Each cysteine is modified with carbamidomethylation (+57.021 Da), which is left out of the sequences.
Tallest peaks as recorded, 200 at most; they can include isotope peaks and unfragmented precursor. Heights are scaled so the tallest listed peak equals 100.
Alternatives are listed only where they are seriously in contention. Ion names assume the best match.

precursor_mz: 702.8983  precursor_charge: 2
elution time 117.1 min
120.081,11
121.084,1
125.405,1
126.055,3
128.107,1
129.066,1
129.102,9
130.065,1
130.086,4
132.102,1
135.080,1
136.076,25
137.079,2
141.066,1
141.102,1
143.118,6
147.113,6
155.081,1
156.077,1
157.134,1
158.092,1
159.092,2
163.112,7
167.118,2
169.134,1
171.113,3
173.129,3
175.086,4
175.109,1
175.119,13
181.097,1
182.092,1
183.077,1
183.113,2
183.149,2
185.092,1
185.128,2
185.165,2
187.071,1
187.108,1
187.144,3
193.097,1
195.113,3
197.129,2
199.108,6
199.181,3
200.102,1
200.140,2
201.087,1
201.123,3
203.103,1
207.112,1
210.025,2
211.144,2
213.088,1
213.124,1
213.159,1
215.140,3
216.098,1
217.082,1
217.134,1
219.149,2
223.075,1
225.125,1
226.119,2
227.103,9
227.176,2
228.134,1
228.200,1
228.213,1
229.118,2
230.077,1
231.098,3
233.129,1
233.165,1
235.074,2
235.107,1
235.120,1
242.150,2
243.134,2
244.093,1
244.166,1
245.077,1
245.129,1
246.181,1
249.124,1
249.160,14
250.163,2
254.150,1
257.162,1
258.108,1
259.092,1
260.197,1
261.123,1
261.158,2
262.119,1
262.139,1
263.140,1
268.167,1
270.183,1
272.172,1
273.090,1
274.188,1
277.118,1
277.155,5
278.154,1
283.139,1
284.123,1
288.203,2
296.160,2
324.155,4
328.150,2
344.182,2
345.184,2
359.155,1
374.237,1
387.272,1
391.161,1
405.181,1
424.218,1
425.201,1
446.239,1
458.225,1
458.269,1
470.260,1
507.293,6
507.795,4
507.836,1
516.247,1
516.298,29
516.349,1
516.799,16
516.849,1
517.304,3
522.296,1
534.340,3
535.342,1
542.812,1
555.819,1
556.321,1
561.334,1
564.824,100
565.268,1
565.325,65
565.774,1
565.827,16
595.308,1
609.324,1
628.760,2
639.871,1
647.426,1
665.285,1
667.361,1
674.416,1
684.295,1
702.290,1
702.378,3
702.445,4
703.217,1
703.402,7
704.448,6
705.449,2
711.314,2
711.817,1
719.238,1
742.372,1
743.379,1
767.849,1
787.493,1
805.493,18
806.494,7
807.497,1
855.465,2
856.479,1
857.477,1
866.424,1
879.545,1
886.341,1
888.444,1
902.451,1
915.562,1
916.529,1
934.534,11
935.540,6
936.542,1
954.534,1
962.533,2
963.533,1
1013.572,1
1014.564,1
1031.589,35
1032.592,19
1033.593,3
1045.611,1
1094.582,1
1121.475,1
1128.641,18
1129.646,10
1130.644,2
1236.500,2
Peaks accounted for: y1 +R (175.119) | y2 +V (274.188) | y3 +L (387.272) | y4 +F (534.340) | y5 +L (647.426) | y7 +TG (805.493) | y8 +E (934.534) | y9 +P (1031.589) | y9++ (516.298) | y10 +P (1128.641) | y10++ (564.824) | b2 +LY (277.155) | y1-NH3 (158.092) | y2-NH3 (257.162) | y8-H2O (916.529) | y9-H2O (1013.572) | y9-H2O++ (507.293) | y10-H2O++ (555.819) | a2 (249.160) | internal-GL-CO (143.118) | internal-PP-CO (167.118) | internal-GL (171.113) | internal-LV-CO (185.165) | internal-PP (195.113) | internal-PE-CO (199.108) | internal-ET-CO (203.103) | internal-ET-H2O (213.088) | internal-LV (213.159) | internal-PE (227.103) | internal-ET (231.098) | internal-YP-CO (233.129) | internal-LF-CO (233.165) | internal-YP (261.123) | internal-LF (261.158) | internal-PPE (324.155) | internal-PET (328.150) | internal-PPET (425.201) | internal-PPETGL (595.308) | imm(F) (120.081) | imm(Y) (136.076) | imm(F) isotope (121.084) | imm(Y) isotope (137.079) | a2 isotope (250.163) | y9-H2O++ isotope (507.795) | y9++ isotope (516.799) | y9++ 2nd isotope (517.304) | y4 isotope (535.342) | y10-H2O++ isotope (556.321) | y10++ isotope (565.325) | y10++ 2nd isotope (565.827) | y7 isotope (806.494) | y7 2nd isotope (807.497) | y8 isotope (935.540) | y8 2nd isotope (936.542) | y9 isotope (1032.592) | y9 2nd isotope (1033.593) | y10 isotope (1129.646) | y10 2nd isotope (1130.644)
Matches: {"LYPPETGLFLVR": 0.99}
Modifications: none; Calculated mass: 1403.7813 Da; Precursor mass error: +0.5 ppm; Bonds covered: 9 of 11; Source protein: Tyrosine-protein kinase CSK (CSK, P41240); Position in protein: 96-107; Organism: Homo sapiens; Measured neutral mass: 1403.782 Da

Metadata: Sample from Homo sapiens. Sample details: strain: MOLM-14; material: cells; genotype: NRAS G12C; extract: multiplexed kinase inhibitor bead enrichment. The enzyme used for digestion was trypsin. Setup: Q Exactive HF, HCD.